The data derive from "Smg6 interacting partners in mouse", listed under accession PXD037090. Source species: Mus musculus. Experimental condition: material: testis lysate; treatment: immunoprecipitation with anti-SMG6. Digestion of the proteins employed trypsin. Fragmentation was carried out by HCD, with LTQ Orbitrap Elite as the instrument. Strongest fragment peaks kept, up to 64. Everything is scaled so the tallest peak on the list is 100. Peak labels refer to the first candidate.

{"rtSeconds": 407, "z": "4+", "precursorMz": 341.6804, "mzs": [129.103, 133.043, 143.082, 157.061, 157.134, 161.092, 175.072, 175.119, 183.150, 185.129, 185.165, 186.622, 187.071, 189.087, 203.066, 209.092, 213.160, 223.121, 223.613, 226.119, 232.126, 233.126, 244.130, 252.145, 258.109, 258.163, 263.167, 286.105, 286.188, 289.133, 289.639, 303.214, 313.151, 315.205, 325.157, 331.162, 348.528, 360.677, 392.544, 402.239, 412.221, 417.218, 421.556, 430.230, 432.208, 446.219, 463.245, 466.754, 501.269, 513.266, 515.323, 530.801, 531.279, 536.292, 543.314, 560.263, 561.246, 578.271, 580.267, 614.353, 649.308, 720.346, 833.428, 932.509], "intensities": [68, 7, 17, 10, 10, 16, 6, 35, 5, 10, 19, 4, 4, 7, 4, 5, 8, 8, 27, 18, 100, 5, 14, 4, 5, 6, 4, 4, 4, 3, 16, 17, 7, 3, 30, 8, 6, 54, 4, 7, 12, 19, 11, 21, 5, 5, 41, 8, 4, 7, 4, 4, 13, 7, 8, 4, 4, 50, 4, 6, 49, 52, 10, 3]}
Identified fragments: 133.043 (Imm-C(cam)), 143.082 (int AA), 157.134 (int IA-CO), 161.092 (a2+), 175.072 (int SD-CO), 175.119 (y1+), 185.129 (int IA), 185.165 (int VI-CO), 187.071 (int AD), 189.087 (b2+), 203.066 (int SD), 213.160 (int VI), 223.613 (y3-NH3++), 232.126 (y3++), 244.130 (int DK), 258.109 (int AAD), 286.105 (b3-H2O+), 286.188 (y2-NH3+), 289.133 (int C[Carbamidomethyl]K), 289.639 (y4++), 303.214 (y2+), 313.151 (int SDK-H2O), 325.157 (y5++), 331.162 (int SDK), 360.677 (y6++), 392.544 (y10+++), 417.218 (y7++), 421.556 (y11+++), 430.230 (int SDKV), 432.208 (b4+), 446.219 (y3-NH3+), 463.245 (y3+), 466.754 (y8++), 513.266 (b5-H2O+), 530.801 (y9++), 531.279 (b5+), 560.263 (y4-H2O+), 561.246 (y4-NH3+), 578.271 (y4+), 649.308 (y5+), 720.346 (y6+), 833.428 (y7+)
First choice: TSDKVIAADC[Carbamidomethyl]KR
Assignment confidence: 0.99
Next best: nothing close
Formula: C55H98N18O20S
Calculated mass: 1362.6925 Da
Intensity explained: 79%
Backbone bonds with an ion: 11 of 11
Protein's organism: Mus musculus